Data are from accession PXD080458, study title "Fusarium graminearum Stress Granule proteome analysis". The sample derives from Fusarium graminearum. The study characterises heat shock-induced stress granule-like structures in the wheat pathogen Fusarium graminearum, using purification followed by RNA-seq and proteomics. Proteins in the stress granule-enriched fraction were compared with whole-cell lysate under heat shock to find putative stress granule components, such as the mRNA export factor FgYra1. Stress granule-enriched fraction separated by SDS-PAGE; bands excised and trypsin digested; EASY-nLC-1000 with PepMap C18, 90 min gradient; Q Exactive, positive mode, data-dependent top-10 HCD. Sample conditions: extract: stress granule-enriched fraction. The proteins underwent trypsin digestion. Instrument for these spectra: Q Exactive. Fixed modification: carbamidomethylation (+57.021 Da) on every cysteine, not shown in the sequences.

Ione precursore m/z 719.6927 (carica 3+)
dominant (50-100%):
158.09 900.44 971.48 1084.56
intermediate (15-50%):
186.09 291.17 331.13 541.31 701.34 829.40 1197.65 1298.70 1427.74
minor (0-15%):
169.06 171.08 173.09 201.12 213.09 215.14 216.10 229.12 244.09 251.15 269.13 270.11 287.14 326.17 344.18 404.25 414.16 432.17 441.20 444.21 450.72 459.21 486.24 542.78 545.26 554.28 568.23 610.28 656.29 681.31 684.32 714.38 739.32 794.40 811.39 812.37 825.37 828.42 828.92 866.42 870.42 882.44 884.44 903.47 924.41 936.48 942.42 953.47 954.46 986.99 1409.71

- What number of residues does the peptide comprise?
  Length: 20 residues.

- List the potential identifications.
  NATSQDIETLLAAQCHLGSK (confidence 99%)

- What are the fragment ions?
  971.48 -> y9, 900.44 -> y8, 1084.56 -> y10, 158.09 -> a2, 186.09 -> b2, 701.34 -> y6, 1197.65 -> y11, 1298.70 -> y12, 829.40 -> y7, 1427.74 -> y13, 331.13 -> internal SQD, 541.31 -> y5, 291.17 -> y3, 432.17 -> internal TSQD, 404.25 -> y4, 244.09 -> internal QD, 812.37 -> y7-NH3, 216.10 -> internal SQ, 270.11 -> b3-NH3, 287.14 -> b3, 486.24 -> y9^2+, 251.15 -> internal HL, 942.42 -> b9-H2O, 201.12 -> internal DI-CO, 269.13 -> b3-H2O, 953.47 -> y9-H2O, 1409.71 -> y13-H2O, 828.92 -> y15^2+ iso1, 326.17 -> internal IET-H2O, 714.38 -> y13^2+, 882.44 -> y8-H2O, 169.06 -> b2-NH3, 542.78 -> y10^2+, 229.12 -> internal DI, 344.18 -> internal IET, 828.42 -> y15^2+, 684.32 -> y6-NH3, 215.14 -> internal TL, 459.21 -> internal DIET, 444.21 -> internal SQDI, 811.39 -> y7-H2O, 173.09 -> internal AT

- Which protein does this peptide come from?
  Small ribosomal subunit protein uS2 (RPS0, A0A2H3HG08, Gibberella zeae), residues 11 to 30.

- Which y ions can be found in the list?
  y3, y4, y5, y6, y7, y8, y9, y10, y11, y12, y13 and y15.

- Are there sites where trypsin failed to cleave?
  None were missed.

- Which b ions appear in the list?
  b2 and b3.